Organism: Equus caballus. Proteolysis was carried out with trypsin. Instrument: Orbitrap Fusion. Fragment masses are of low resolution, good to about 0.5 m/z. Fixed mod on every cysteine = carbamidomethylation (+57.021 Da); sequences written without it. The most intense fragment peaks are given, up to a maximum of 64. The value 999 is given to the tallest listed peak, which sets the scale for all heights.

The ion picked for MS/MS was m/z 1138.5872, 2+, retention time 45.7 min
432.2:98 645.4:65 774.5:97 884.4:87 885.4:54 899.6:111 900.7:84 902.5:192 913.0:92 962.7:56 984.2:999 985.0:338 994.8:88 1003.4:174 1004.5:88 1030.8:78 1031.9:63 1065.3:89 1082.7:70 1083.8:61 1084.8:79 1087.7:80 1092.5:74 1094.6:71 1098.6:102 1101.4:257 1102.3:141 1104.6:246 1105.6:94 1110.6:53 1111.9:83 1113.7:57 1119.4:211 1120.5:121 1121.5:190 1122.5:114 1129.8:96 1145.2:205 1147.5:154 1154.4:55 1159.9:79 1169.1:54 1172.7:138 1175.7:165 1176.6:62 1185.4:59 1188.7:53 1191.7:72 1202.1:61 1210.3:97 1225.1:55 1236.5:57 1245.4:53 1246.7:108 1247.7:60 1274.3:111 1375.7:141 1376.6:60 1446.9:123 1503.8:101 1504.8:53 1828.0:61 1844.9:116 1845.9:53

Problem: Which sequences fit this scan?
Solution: QLVFATLQEAATTQENVAWR
Chance of being right: 99%

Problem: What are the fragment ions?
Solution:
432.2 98 y3
645.4 65 y5
774.5 97 y6
884.4 87 b8-NH3 or y7-H2O
885.4 54 unassigned
899.6 111 unassigned
900.7 84 unassigned
902.5 192 y7
913.0 92 unassigned
962.7 56 unassigned
984.2 999 unassigned
985.0 338 unassigned
994.8 88 unassigned
1003.4 174 y8
1004.5 88 y8 M+1
1030.8 78 unassigned
1031.9 63 unassigned
1065.3 89 unassigned
1082.7 70 unassigned
1083.8 61 unassigned
1084.8 79 unassigned
1087.7 80 y9-NH3
1092.5 74 unassigned
1094.6 71 unassigned
1098.6 102 unassigned
1101.4 257 b10
1102.3 141 b10 M+1
1104.6 246 y9
1105.6 94 y9 M+1
1110.6 53 unassigned
1111.9 83 unassigned
1113.7 57 unassigned
1119.4 211 unassigned
1120.5 121 unassigned
1121.5 190 unassigned
1122.5 114 unassigned
1129.8 96 parent-H2O++
1145.2 205 unassigned
1147.5 154 unassigned
1154.4 55 unassigned
1159.9 79 unassigned
1169.1 54 unassigned
1172.7 138 b11
1175.7 165 y10
1176.6 62 y10 M+1
1185.4 59 unassigned
1188.7 53 unassigned
1191.7 72 unassigned
1202.1 61 unassigned
1210.3 97 unassigned
1225.1 55 unassigned
1236.5 57 unassigned
1245.4 53 unassigned
1246.7 108 y11
1247.7 60 y11 M+1
1274.3 111 unassigned
1375.7 141 y12
1376.6 60 y12 M+1
1446.9 123 unassigned
1503.8 101 y13
1504.8 53 y13 M+1
1828.0 61 b17-NH3
1844.9 116 b17
1845.9 53 b17 M+1

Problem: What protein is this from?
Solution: Ubiquinol-cytochrome-c reductase complex assembly factor 3 (UQCC3, F6Z6U5), residues 58 to 77.